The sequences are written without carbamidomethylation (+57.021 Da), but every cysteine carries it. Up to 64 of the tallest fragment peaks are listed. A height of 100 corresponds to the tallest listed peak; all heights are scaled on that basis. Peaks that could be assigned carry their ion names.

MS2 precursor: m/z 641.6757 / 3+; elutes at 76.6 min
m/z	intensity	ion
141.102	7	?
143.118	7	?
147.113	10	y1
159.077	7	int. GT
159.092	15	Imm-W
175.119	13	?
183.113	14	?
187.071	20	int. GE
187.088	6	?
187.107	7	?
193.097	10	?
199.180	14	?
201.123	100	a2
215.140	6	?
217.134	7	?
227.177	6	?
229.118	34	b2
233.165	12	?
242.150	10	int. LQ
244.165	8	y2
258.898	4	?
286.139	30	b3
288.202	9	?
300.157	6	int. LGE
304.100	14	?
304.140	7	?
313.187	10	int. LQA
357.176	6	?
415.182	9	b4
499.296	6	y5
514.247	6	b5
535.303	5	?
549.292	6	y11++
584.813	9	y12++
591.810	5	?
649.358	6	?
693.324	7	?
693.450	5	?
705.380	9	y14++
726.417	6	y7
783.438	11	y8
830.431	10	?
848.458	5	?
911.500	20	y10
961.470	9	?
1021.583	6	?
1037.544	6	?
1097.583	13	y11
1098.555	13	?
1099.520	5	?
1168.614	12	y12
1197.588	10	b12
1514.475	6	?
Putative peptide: DLGEVLQAWGAGARPGTPK
ID confidence: high
Modifications: none; Chemical formula: C85H135N25O26; Calculated monoisotopic mass: 1922.0010 Da; Mass error: +2.2 ppm; Bond coverage: 12 of 18; Protein's organism: Bos taurus; Measured neutral mass: 1922.005 Da

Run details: organism=Bos taurus. Conditions of this sample: material: anterior pituitary; treatment: high plane of nutrition; time: 21 weeks of age. The sample was digested using trypsin. These are HCD spectra acquired on Q Exactive HF.